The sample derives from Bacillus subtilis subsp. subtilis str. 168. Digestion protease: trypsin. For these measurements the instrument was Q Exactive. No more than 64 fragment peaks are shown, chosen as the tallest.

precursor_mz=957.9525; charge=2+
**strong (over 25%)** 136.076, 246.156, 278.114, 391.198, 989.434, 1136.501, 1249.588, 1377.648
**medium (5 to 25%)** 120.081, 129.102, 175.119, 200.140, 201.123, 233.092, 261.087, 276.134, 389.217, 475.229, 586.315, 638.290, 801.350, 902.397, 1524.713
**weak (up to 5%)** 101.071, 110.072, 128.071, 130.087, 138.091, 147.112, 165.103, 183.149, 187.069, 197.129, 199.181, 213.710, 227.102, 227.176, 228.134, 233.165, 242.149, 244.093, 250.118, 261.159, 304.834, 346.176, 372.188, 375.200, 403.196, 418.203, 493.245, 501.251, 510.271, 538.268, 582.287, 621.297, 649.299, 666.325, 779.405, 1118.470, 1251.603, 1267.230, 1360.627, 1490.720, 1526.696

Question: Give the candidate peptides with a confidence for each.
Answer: {"YNIFQLFSTYYGGDAR": "99%"}

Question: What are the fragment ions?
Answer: Q immonium = 101.071; F immonium = 120.081; Y immonium = 136.076; y1 = 175.119; int(NI-CO) = 200.140; int(NI) = 228.134; int(IF-CO) = 233.165; int(QL) = 242.149; int(GDA) = 244.093; y2 = 246.156; a2 = 250.118; b2-NH3 = 261.087; int(IF) = 261.159; int(FQ) = 276.134; b2 = 278.114; int(NIF) = 375.200; int(IFQ) = 389.217; b3 = 391.198; y4 = 418.203; y5 = 475.229; a4 = 510.271; b4 = 538.268; y6 = 638.290; b5-NH3 = 649.299; b5 = 666.325; b6 = 779.405; y7 = 801.350; y8 = 902.397; y9 = 989.434; y10 = 1136.501; y11 = 1249.588; y12-NH3 = 1360.627; y12 = 1377.648; y13 = 1524.713